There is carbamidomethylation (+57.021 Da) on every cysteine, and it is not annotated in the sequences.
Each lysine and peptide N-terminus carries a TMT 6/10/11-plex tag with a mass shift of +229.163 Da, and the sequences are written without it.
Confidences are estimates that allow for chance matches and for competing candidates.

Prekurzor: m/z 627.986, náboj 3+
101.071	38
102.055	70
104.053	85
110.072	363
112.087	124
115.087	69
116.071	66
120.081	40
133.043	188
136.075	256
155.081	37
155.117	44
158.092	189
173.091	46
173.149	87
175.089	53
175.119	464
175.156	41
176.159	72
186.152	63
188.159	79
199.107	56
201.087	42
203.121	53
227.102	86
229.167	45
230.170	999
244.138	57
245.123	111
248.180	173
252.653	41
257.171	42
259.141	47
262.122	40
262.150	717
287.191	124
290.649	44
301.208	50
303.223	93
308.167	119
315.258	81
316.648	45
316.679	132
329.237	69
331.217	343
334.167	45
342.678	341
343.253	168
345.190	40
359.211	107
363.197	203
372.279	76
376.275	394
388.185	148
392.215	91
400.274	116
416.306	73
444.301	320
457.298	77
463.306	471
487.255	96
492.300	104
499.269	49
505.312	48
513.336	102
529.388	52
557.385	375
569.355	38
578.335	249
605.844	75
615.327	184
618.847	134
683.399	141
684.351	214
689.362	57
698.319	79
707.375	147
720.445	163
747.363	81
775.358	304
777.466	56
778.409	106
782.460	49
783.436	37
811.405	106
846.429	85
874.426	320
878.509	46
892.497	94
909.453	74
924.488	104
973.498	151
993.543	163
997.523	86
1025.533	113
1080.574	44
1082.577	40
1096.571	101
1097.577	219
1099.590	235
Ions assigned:
- Imm-Q, 101.071
- Imm-E, 102.055
- Imm-M, 104.053
- Imm-C(cam), 133.043
- tag ion, 230.170
- a1, 331.217
- y4-H2O++, 345.190
- b1, 359.211
- y1, 376.275
- y2, 463.306
- y3, 578.335
- b3, 615.327
- y4-H2O, 689.362
- y4, 707.375
- a4, 747.363
- b4, 775.358
- y5, 778.409
- a5, 846.429
- b5, 874.426
- y6, 909.453
- b6, 973.498
Proposed peptides:
* EQQCVVMAEN(deam)SK (prob. 99%)
PTMs: deamidation on N10
Formula: C72[13C]8H134N18[15N]2O27S2
Intensity explained: 33%
Bond coverage: 10 of 11
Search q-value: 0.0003
From protein: Plasminogen (PLG, P06868)
Position in protein: 77-88
Stretches of unproven order: none

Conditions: Source species: Bos taurus. Recorded for this sample: strain: Holstein; material: blood plasma. The digesting enzyme was trypsin. The instrument was Q Exactive Plus.